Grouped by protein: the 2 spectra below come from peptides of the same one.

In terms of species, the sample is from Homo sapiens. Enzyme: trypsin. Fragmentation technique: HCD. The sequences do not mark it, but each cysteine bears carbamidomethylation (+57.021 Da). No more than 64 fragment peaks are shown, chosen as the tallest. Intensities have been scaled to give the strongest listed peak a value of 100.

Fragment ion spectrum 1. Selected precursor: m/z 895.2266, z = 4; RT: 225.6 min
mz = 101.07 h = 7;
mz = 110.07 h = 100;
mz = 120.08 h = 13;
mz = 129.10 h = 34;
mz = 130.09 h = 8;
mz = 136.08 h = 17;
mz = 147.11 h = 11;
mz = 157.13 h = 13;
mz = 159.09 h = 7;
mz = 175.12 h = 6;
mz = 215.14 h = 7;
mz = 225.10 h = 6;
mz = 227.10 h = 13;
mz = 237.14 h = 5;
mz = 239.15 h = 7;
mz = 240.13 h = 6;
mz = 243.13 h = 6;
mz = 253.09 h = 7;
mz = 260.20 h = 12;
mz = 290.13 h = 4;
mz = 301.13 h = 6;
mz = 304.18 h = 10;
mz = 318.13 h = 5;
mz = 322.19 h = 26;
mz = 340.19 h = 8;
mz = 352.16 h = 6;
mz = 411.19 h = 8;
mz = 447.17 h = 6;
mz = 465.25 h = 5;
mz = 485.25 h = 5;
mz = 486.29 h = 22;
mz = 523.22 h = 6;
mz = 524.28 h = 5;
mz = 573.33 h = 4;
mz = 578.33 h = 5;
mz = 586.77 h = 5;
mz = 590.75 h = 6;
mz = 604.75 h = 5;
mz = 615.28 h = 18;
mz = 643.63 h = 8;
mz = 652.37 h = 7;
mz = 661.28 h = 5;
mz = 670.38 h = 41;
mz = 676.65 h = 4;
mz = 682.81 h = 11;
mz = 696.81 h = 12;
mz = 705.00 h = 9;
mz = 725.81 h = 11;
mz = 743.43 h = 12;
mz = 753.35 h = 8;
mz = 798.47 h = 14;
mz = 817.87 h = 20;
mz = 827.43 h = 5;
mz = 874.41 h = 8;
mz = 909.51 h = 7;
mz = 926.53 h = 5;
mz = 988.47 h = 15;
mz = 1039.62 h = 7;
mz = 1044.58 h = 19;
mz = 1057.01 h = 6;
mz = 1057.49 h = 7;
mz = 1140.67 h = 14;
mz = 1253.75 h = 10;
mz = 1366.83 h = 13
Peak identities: {"147.11": "y1 +K", "260.20": "y2 +L", "486.29": "y4 +PE", "573.33": "y5 +S", "670.38": "y6 +P", "798.47": "y7 +K", "926.53": "y8 +Q", "1039.62": "y9 +L", "1140.67": "y10 +T", "1253.75": "y11 +L", "1366.83": "y12 +L", "322.19": "b3 +ALH", "485.25": "b4 +Y", "243.13": "b4++", "827.43": "b7 +GRE", "586.77": "b10++ +CAN", "615.28": "b11++ +G", "696.81": "b12++ +Y", "753.35": "b13++ +L", "817.87": "b14++ +E", "874.41": "b15++ +L", "988.47": "b17++ +LD", "1057.01": "b18++ +H", "705.00": "b18+++", "129.10": "y1-H2O", "130.09": "y1-NH3", "652.37": "y6-H2O", "909.51": "y8-NH3", "304.18": "b3-H2O", "157.13": "a2", "215.14": "internal LT", "225.10": "internal DH-CO", "227.10": "internal PE", "237.14": "internal HV", "253.09": "internal DH", "301.13": "internal HY", "340.19": "internal PEL", "352.16": "internal DHV", "411.19": "internal PSPE", "465.25": "internal LDHV", "524.28": "internal PSPEL", "101.07": "immonium Q", "110.07": "immonium H", "136.08": "immonium Y"}
Proposed peptide: ALHYGRECANGYLELLDHVLLTLQKPSPELK
Probability correct: 99%
Also possible: -

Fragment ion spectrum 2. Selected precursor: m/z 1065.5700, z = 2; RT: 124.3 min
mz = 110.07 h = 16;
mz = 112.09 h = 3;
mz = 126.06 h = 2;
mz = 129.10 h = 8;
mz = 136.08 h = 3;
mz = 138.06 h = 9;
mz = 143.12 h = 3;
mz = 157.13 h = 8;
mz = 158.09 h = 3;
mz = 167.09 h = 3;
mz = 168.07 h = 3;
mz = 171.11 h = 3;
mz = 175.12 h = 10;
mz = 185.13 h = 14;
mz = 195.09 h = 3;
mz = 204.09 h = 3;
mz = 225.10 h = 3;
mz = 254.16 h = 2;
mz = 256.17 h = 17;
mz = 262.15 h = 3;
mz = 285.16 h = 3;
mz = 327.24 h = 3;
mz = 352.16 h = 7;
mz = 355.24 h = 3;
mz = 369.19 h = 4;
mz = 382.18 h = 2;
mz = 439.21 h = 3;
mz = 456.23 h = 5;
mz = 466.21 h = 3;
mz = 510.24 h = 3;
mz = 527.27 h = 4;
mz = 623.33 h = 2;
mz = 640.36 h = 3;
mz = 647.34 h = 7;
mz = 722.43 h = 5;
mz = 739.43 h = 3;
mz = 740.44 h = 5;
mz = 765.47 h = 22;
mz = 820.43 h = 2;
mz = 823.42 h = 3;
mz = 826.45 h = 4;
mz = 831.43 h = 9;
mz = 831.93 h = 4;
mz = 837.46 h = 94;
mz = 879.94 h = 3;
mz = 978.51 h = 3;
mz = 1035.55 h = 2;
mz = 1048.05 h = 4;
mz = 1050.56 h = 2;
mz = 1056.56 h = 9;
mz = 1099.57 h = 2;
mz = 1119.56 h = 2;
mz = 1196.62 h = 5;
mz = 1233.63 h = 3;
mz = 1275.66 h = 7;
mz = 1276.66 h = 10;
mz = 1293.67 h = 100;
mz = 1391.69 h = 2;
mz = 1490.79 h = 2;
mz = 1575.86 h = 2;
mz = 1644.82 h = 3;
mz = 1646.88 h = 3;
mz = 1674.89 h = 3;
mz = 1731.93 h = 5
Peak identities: {"175.12": "y1 +R", "262.15": "y2 +S", "456.23": "y4 +GH", "527.27": "y5 +A", "640.36": "y6 +L", "739.43": "y7 +V", "826.45": "y8 +S", "1099.57": "y10 +SW", "1196.62": "y11 +P", "1293.67": "y12 +P", "647.34": "y12++", "831.43": "y15++ +PRD", "185.13": "b2 +AL", "256.17": "b3 +A", "355.24": "b4 +V", "722.43": "b7 +NPR", "837.46": "b8 +D", "1490.79": "b14", "1674.89": "b16 +LA", "1731.93": "b17 +G", "978.51": "b19++ +HS", "158.09": "y1-NH3", "382.18": "y3-NH3", "439.21": "y4-NH3", "510.24": "y5-NH3", "623.33": "y6-NH3", "1275.66": "y12-H2O", "1276.66": "y12-NH3", "1644.82": "y15-NH3", "879.94": "y16-NH3++", "820.43": "b8-NH3", "157.13": "a2", "327.24": "a4", "1056.56": "precursor-H2O++", "143.12": "internal AV-CO", "167.09": "internal GH-CO", "171.11": "internal AV", "195.09": "internal GH", "225.10": "internal HS", "254.16": "internal PR", "285.16": "internal AVN", "369.19": "internal PRD", "110.07": "immonium H", "112.09": "immonium R-NH3"}
Proposed peptide: ALAVNPRDPPSWSVLAGHSR
Probability correct: 90%
Also possible: -

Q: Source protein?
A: Talin-1 (TLN1, Q9Y490).